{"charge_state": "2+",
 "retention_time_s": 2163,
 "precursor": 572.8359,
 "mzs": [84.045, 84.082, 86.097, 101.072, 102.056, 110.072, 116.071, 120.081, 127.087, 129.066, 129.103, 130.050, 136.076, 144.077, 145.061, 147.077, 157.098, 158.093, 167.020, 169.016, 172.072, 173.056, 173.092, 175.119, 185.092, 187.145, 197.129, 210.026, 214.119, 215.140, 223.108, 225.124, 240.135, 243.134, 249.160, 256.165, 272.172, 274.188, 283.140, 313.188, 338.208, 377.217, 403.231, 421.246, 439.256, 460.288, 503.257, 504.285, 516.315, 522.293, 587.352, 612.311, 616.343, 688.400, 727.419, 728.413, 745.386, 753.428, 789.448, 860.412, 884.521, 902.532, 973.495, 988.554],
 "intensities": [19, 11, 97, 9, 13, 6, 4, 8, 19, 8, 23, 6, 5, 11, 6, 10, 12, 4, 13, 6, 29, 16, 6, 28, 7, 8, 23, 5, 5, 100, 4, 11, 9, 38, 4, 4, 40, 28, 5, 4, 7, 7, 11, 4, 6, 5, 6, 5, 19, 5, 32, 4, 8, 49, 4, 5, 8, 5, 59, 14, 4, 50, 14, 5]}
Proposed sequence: EILTTAIEVR
Est. probability: 99%
Other contenders: n/a
PTMs: none
Monoisotopic mass: 1143.6499 Da
Mass error: +6.4 ppm
Taxon: Candidatus Nitrospira
Peaks accounted for: 175.119: y1+ +R; 274.188: y2+ +V; 403.231: y3+ +E; 516.315: y4+ +I; 587.352: y5+ +A; 688.400: y6+ +T; 789.448: y7+ +T; 902.532: y8+ +L; 243.134: b2+ +EI; 158.093: y1-NH3+; 884.521: y8-H2O+; 225.124: b2-H2O+; 338.208: b3-H2O+; 439.256: b4-H2O+; 102.056: a1+; 215.140: a2+; 173.092: int(TA); 84.045: imm(E-H2O); 86.097: imm(L/I)

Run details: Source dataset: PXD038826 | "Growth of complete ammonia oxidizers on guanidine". Material from Candidatus Nitrospira inopinata was analysed. Proteins were digested with trypsin. How were the spectra acquired? On Q Exactive HF, using HCD.